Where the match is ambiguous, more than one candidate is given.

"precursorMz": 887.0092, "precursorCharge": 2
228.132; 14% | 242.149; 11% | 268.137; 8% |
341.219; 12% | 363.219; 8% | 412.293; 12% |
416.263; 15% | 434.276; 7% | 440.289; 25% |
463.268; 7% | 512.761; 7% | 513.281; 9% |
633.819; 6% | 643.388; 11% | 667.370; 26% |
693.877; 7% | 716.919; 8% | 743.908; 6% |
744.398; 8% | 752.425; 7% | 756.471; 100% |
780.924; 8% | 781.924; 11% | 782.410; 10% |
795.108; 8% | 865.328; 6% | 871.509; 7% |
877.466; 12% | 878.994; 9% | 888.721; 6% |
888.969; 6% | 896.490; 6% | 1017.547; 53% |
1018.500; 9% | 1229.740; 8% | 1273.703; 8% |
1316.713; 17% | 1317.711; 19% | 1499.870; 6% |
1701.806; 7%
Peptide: VIGAVPIVMDILNLQR and a sodium ion in place of a proton (+21.982 Da), position not fixed by the fragments
Confidence: 90%
Observed mass: 1772.004 Da
Explained peaks: 242.149 [int LQ], 341.219 [b4], 412.293 [a5], 416.263 [y3], 440.289 [b5], 512.761 [y8^2+], 513.281 [y4-NH3], 643.388 [y5], 667.370 [y11^2+], 743.908 [y13-NH3^2+], 752.425 [y13^2+], 756.471 [y6], 780.924 [y14^2+], 1017.547 [b10], 1316.713 [y11-NH3], 1317.711 [y11-NH3 isotope]

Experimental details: Sample from Adineta vaga. Sample details: material: whole animal soluble protein extract. Protease used: trypsin. Instrument for these spectra: timsTOF Pro.